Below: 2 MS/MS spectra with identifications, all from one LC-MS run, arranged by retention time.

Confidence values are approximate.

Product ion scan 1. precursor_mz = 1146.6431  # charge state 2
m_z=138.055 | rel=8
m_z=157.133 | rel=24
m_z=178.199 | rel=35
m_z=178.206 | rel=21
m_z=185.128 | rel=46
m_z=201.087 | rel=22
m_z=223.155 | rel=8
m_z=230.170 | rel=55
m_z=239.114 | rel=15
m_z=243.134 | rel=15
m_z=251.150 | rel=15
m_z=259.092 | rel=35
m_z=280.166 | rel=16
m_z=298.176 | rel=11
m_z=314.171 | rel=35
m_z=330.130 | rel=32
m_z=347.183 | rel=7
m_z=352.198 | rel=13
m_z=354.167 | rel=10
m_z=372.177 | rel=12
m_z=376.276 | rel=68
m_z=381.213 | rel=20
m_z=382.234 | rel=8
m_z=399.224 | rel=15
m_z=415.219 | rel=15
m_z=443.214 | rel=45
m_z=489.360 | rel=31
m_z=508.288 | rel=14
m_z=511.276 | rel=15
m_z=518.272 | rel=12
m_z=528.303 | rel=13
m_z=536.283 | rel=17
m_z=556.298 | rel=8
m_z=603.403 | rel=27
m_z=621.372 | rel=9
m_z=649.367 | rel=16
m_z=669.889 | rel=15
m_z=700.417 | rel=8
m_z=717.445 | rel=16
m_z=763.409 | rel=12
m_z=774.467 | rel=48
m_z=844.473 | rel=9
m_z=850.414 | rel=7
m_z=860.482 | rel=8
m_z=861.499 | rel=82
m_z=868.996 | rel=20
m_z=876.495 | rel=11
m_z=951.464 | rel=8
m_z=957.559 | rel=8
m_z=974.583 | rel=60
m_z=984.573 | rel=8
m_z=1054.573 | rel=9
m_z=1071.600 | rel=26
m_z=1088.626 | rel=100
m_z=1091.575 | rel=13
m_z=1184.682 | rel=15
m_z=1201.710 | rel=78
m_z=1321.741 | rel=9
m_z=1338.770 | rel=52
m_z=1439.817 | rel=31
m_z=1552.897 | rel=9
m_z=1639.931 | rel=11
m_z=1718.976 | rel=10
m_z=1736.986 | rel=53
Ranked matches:
  LAEELPSLTHLNLSGNNLK[TMT6plex] (confidence 99%)
Ions assigned:
157.133 → a2
185.128 → b2
201.087 → int(AE)
223.155 → int(HL-CO)
230.170 → tag ion
239.114 → int(TH)
243.134 → int(EL)
251.150 → int(HL)
259.092 → int(EE)
280.166 → int(LPS-H2O)
298.176 → int(LPS)
314.171 → b3
330.130 → int(AEE)
352.198 → int(LTH)
354.167 → int(EEL-H2O)
372.177 → int(EEL)
376.276 → y1
399.224 → int(PSLT)
415.219 → a4
443.214 → b4
489.360 → y2
528.303 → a5
536.283 → int(PSLTH)
556.298 → b5
603.403 → y3
649.367 → int(PSLTHL)
669.889 → y10^2
700.417 → y4-NH3
717.445 → y4
774.467 → y5
844.473 → y6-NH3
860.482 → y14-NH3^2
861.499 → y6
868.996 → y14^2
957.559 → y7-NH3
974.583 → y7
1054.573 → y17^2
1071.600 → y8-NH3
1088.626 → y8
1091.575 → b10
1184.682 → y9-NH3
1201.710 → y9
1321.741 → y10-NH3
1338.770 → y10
1439.817 → y11
1552.897 → y12
1639.931 → y13
1718.976 → y14-H2O
1736.986 → y14

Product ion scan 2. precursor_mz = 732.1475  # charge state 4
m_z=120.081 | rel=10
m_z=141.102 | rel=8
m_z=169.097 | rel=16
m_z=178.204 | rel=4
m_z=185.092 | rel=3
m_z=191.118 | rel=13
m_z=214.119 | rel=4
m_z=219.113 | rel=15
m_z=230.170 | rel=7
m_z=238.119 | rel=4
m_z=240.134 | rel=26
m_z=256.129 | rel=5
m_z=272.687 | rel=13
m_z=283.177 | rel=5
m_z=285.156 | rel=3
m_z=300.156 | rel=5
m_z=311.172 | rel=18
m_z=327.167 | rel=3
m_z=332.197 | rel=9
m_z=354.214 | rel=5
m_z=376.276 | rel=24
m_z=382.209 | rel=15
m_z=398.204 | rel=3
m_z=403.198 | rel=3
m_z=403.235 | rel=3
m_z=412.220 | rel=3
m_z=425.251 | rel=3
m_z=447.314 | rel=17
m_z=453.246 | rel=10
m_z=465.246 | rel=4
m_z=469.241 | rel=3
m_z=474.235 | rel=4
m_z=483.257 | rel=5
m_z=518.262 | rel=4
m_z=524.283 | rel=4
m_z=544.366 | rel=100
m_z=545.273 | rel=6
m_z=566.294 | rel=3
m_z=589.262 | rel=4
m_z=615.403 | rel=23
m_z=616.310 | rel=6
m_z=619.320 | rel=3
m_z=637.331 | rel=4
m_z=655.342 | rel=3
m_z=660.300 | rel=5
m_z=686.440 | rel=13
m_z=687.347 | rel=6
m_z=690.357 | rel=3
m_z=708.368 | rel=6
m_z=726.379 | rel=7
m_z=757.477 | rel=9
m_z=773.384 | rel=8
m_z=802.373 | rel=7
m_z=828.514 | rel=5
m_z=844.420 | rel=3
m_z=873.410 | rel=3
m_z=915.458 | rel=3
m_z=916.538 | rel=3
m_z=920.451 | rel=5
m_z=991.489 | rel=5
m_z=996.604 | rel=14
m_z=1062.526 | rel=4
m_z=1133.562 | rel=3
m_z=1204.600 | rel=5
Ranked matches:
  AFLADPSAFAAAAPAAAATTAAPAAAAAPAK[TMT6plex] (confidence 99%)
Ions assigned:
120.081 → F immonium
141.102 → int(AP-CO)
169.097 → int(AP)
185.092 → int(PS)
191.118 → a2
214.119 → int(AAA)
219.113 → b2
230.170 → tag ion
238.119 → int(PSA-H2O)
240.134 → int(AAP)
256.129 → int(PSA)
272.687 → y3^2
285.156 → int(AAAA)
300.156 → int(LAD)
311.172 → int(AAAP)
332.197 → b3
376.276 → y1
382.209 → int(PAAAA)
403.198 → int(PSAF)
403.235 → b4
447.314 → y2
453.246 → int(PAAAAA)
474.235 → int(PSAFA)
483.257 → int(PAAAAT)
518.262 → b5
544.366 → y3
545.273 → int(PSAFAA)
615.403 → y4
686.440 → y5
757.477 → y6
773.384 → b8
828.514 → y7
920.451 → b9
991.489 → b10
996.604 → y9
1062.526 → b11
1133.562 → b12
1204.600 → b13

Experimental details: The sample is from Mus musculus. Experimental condition: run type: fraction series; material: liver; genotype: Hlcs floxed; time: 24 h fasted; tmt mix: eGFP-injected control and iCre-injected Hlcs liver knockout; fraction: 4. The digest was prepared with trypsin. Acquired on Orbitrap Fusion Lumos with HCD.